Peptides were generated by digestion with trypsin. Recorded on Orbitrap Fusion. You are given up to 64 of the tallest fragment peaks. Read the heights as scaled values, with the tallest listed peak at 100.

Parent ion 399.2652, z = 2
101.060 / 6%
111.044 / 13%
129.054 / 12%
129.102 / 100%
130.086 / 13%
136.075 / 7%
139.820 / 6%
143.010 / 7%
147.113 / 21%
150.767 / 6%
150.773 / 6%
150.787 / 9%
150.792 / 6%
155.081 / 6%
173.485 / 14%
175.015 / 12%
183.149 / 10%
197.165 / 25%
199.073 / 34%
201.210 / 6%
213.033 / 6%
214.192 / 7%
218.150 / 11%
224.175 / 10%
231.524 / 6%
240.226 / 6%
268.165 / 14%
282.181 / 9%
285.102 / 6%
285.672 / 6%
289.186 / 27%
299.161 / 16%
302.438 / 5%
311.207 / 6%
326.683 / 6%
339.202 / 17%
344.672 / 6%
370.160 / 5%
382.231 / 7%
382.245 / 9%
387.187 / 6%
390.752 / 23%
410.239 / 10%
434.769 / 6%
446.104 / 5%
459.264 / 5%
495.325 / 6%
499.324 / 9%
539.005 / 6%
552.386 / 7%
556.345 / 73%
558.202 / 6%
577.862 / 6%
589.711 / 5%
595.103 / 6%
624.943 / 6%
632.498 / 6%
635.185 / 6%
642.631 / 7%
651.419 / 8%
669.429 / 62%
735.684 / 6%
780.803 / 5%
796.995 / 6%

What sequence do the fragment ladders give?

The precursor at m/z 399.2652 with charge 2+ has a neutral mass of 796.516 Da.

y series, reading in from the C-terminus, initial value water plus a proton (19.018):
y1 147.113: +128.095 = K
y2 218.150: +71.037 = A
y3 289.186: +71.036 = A
y5 499.324: +210.138 = a gap, perhaps L/I + P
y6 556.345: +57.021 = G
y7 669.429: +113.084 = L/I
Spacing between the final y ion and MH+: 128.09 = K

Sequence with mass gaps: KLG[210.138]AAK. Mass does not tell L from I, so L stands for either.

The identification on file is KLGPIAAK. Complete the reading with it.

PI accounts for the 210.138 gap (calc. 210.137).
Total: 796.517 Da calculated, 796.516 Da from the precursor.

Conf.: 99%
Fragment annotation: y1 +K = 147.113, y2 +A = 218.150, y3 +A = 289.186, y5 +PI = 499.324, y6 +G = 556.345, y7 +L = 669.429, b7 = 651.419, y1-H2O = 129.102, y1-NH3 = 130.086, b2-H2O = 224.175, b3-NH3 = 282.181, a2 = 214.192, parent-NH3++ = 390.752, int. LGP = 268.165, int. GPIA = 339.202